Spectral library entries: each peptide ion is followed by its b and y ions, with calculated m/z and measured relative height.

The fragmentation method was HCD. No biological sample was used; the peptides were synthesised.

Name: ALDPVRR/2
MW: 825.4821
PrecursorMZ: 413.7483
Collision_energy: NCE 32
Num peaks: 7
175.119 24 y1
185.128 4 b2
264.174 100 y4^2+
321.688 4 y5^2+
378.230 3 y6^2+
527.341 5 y4
642.368 4 y5

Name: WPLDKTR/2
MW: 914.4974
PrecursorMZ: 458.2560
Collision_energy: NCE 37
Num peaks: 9
175.119 77 y1
276.167 17 y2
316.690 8 y5^2+
365.216 47 y6^2+
397.223 4 b3
404.262 71 y3
519.289 72 y4
632.373 72 y5
729.425 100 y6

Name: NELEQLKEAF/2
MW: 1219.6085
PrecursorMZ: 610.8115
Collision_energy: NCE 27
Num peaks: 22
166.086 66 y1
237.123 21 y2
244.093 100 b2
357.177 49 b3
366.166 3 y3
428.232 3 b7^2+
486.219 15 b4
489.269 4 y8^2+
492.753 22 b8^2+
494.261 42 y4
528.272 9 b9^2+
553.790 8 y9^2+
607.345 26 y5
614.278 14 b5
727.362 20 b6
735.404 30 y6
855.457 4 b7
864.446 73 y7
977.530 75 y8
984.500 29 b8
1055.537 35 b9
1106.573 4 y9

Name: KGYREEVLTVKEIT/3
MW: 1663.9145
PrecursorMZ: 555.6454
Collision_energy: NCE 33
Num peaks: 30
120.066 94 y1
186.124 3 b2
233.150 52 y2
253.148 1 b4^2+
317.669 4 b5^2+
345.705 2 y6^2+
349.187 1 b3
362.192 4 y3
382.190 35 b6^2+
431.725 47 b7^2+
488.267 51 b8^2+
490.287 35 y4
505.288 4 b4
538.790 86 b9^2+
580.824 5 y10^2+
588.325 63 b10^2+
589.356 22 y5
634.331 3 b5
652.372 30 b11^2+
690.403 28 y6
716.893 100 b12^2+
740.406 2 y12^2+
763.373 22 b6
768.917 27 y13^2+
773.435 10 b13^2+
803.487 8 y7
862.442 29 b7
975.526 16 b8
1076.573 16 b9
1175.642 25 b10

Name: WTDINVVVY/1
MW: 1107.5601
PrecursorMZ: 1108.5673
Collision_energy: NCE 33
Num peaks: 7
288.134 28 b2
403.161 100 b3
516.245 20 b4
630.288 52 b5
729.357 76 b6
828.425 32 b7
927.493 19 b8

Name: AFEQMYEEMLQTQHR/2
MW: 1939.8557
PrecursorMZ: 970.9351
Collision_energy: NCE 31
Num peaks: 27
175.119 24 y1
219.113 47 b2
312.178 22 y2
348.155 24 b3
440.236 18 y3
476.214 25 b4
541.284 43 y4
586.280 1 y9^2+
607.254 19 b5
667.812 5 y10^2+
669.343 46 y5
733.332 7 y11^2+
770.318 7 b6
782.427 49 y6
797.361 9 y12^2+
861.882 8 y13^2+
899.360 4 b7
913.467 58 y7
935.417 4 y14^2+
1028.403 6 b8
1042.510 68 y8
1159.443 2 b9
1171.552 80 y9
1334.616 100 y10
1465.656 45 y11
1593.715 9 y12
1722.757 2 y13

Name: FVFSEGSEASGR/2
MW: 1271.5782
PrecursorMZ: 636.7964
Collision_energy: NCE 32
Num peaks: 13
175.119 8 y1
232.140 3 y2
247.144 43 b2
319.172 6 y3
390.210 14 y4
394.213 4 b3
519.252 7 y5
606.284 10 y6
663.306 56 y7
792.348 31 y8
879.380 72 y9
1026.449 100 y10
1125.517 4 y11

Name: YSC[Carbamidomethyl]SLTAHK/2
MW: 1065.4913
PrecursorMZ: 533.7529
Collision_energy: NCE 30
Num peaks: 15
147.113 23 y1
251.103 35 b2
284.172 24 y2
285.174 2 y5^2+
355.209 16 y3
408.705 64 y7^2+
411.133 7 b3
452.221 59 y8^2+
456.257 31 y4
498.165 3 b4
569.341 22 y5
656.373 74 y6
816.403 100 y7
903.435 83 y8
920.393 7 b8

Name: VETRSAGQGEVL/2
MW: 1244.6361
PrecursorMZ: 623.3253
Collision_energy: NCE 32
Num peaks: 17
132.102 6 y1
229.118 10 b2
231.170 21 y2
415.212 3 b8^2+
443.723 11 b9^2+
486.267 3 b4
508.244 13 b10^2+
573.299 3 b5
644.336 7 b6
701.358 6 b7
760.384 1 y8
829.416 20 b8
886.438 22 b9
1015.480 100 b10
1017.532 6 y10
1114.549 10 b11
1146.575 1 y11

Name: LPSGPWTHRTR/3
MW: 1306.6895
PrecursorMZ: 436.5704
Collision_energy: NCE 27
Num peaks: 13
175.119 2 y1
211.144 4 b2
276.167 1 y2
285.167 1 y4^2+
298.176 1 b3
335.691 1 y5^2+
355.198 1 b4
428.730 1 y6^2+
477.257 7 y7^2+
505.768 21 y8^2+
549.284 96 y9^2+
567.296 1 b10^2+
597.810 100 y10^2+

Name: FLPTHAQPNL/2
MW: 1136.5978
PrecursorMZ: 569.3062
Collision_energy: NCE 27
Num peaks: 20
132.102 3 y1
246.145 5 y2
261.160 30 b2
343.198 53 y3
398.211 1 b7^2+
439.230 30 y8^2+
446.737 2 b8^2+
471.256 3 y4
495.772 2 y9^2+
503.759 4 b9^2+
542.293 1 y5
596.319 2 b5
667.356 5 b6
679.352 4 y6
780.400 2 y7
795.415 43 b7
877.453 100 y8
892.468 1 b8
990.537 2 y9
1006.510 5 b9

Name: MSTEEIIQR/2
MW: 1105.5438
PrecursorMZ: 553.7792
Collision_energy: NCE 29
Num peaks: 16
175.119 19 y1
219.080 34 b2
303.178 29 y2
320.127 4 b3
394.219 1 y6^2+
416.262 56 y3
444.743 11 y7^2+
449.170 4 b4
488.259 3 y8^2+
529.346 55 y4
578.213 5 b5
658.388 96 y5
691.297 3 b6
787.431 70 y6
888.479 98 y7
975.511 100 y8